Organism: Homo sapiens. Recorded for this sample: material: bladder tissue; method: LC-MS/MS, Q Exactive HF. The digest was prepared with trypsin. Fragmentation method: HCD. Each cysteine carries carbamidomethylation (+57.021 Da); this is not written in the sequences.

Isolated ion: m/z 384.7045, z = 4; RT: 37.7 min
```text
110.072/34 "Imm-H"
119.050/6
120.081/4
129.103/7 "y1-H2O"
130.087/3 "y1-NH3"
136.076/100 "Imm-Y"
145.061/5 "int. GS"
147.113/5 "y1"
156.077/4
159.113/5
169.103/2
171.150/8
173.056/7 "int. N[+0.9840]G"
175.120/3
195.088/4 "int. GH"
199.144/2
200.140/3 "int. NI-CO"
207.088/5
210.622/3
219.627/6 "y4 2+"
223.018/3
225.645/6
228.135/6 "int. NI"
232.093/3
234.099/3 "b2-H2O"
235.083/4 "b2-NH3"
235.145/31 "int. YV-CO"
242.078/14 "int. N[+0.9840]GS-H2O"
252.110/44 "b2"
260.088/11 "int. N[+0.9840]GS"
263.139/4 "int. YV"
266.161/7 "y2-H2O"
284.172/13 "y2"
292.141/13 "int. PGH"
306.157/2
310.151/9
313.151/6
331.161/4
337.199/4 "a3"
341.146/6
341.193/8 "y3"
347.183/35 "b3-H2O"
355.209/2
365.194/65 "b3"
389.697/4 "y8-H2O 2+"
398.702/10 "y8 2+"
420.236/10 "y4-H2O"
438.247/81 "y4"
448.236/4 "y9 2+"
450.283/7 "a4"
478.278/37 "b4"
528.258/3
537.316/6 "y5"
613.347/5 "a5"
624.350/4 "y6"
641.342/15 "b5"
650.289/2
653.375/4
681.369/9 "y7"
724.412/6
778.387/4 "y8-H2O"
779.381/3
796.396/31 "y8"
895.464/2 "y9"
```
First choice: HNIIYVN[+0.9840]GSVPGHK
Confidence: 0.99
Could also be: n/a
Theoretical neutral mass: 1534.7892 Da
Mass error: -0.2 ppm
Bonds covered: 12 of 13
From protein: Large ribosomal subunit protein uL3m (MRPL3, P09001)
Position in protein: 280-293
Neutral mass: 1534.789 Da